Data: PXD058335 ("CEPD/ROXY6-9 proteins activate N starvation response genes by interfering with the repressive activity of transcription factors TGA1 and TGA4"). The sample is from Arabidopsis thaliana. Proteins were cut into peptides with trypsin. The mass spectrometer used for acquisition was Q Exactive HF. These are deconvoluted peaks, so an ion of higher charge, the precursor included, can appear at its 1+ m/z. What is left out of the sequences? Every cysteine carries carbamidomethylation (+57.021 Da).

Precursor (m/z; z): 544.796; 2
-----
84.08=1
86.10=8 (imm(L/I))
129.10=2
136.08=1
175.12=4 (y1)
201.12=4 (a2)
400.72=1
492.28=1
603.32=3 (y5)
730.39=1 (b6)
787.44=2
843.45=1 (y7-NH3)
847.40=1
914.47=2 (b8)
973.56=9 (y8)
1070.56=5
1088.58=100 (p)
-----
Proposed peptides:
- DITRPFPSR, 0.99
Chemical formula: C48H77N15O14
Share of listed intensity explained: 90%
Backbone bonds with an ion: 4 of 8
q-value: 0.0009
Observed mass: 1087.577 Da